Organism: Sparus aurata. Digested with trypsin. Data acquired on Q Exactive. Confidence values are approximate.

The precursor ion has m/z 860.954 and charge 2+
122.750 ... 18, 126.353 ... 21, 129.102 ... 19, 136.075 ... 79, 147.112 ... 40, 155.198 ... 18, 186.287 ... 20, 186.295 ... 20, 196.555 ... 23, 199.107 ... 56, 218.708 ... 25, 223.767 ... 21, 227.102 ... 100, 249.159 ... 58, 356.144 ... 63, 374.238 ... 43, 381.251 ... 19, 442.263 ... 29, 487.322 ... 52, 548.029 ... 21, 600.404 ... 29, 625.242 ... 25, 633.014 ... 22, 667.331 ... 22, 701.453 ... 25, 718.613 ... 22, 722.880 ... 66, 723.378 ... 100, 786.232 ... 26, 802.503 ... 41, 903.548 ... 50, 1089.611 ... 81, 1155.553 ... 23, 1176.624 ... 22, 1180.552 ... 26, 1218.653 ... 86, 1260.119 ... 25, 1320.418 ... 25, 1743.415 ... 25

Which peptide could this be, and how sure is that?
LYPEEGETTTILNIK
Estimated confidence: very strong, 99%

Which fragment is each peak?
227.102 -> int. PE, 723.378 -> y13++ isotope, 1218.653 -> y11+, 1089.611 -> y10+, 136.075 -> immonium Y, 722.880 -> y13++, 356.144 -> int. PEE, 249.159 -> a2+, 199.107 -> int. PE-CO, 487.322 -> y4+, 903.548 -> y8+, 374.238 -> y3+, 802.503 -> y7+, 147.112 -> y1+, 600.404 -> y5+, 442.263 -> int. TILN, 701.453 -> y6+, 129.102 -> y1-H2O+

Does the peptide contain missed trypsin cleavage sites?
Zero.

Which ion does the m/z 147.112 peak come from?
The ion y1+ gives the peak at m/z 147.112; it corresponds to the last residue (K), charge 1+.

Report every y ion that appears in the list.
y1, y3, y4, y5, y6, y7, y8, y10, y11 and y13.